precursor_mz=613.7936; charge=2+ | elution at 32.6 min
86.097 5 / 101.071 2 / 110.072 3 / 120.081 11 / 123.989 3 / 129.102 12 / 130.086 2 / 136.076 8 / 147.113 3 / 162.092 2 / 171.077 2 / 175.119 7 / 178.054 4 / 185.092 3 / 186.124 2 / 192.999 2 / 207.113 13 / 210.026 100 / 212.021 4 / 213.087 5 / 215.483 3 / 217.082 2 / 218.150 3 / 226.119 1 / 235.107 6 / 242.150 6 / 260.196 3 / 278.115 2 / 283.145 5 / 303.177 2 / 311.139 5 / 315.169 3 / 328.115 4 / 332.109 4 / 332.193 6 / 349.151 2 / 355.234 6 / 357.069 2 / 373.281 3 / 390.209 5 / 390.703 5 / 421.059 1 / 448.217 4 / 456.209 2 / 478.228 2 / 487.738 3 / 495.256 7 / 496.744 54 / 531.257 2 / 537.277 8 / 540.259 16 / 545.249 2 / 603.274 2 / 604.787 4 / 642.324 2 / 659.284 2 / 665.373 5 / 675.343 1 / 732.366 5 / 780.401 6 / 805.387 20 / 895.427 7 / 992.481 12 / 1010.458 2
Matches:
  FSPDDKFSGAR (confidence 0.99)
PTMs: none | Theoretical neutral mass: 1225.5728 Da | Precursor error: -0.1 ppm | Share of listed intensity explained: 41% | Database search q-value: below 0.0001 | Organism: Ectocarpus siliculosus | Measured neutral mass: 1225.573 Da
Identified fragments:
m/z 120.08: imm F
m/z 175.12: y1
m/z 207.11: a2
m/z 235.11: b2
m/z 303.18: y3
m/z 328.12: internal PDD
m/z 390.21: y4
m/z 390.70: y7 2+
m/z 448.22: y8 2+
m/z 456.21: internal PDDK
m/z 478.23: internal DKFS
m/z 487.74: y9-H2O 2+
m/z 496.74: y9 2+
m/z 531.26: y10-H2O 2+
m/z 537.28: y5
m/z 540.26: y10 2+
m/z 603.27: internal PDDKF
m/z 604.79: precursor-H2O 2+
m/z 665.37: y6
m/z 780.40: y7
m/z 895.43: y8
m/z 992.48: y9

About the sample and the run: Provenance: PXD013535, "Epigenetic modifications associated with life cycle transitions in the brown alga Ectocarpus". The origin of the sample is Ectocarpus siliculosus. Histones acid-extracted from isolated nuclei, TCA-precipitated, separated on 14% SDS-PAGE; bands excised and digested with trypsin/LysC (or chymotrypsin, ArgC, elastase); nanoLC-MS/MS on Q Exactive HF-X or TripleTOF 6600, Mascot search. Experimental condition: strain: Ec32; material: histones from isolated nuclei; extract: acid-extracted histones, SDS-PAGE gel band, protease digest. Digested with trypsin. MS/MS on Q Exactive HF-X, fragmentation by HCD.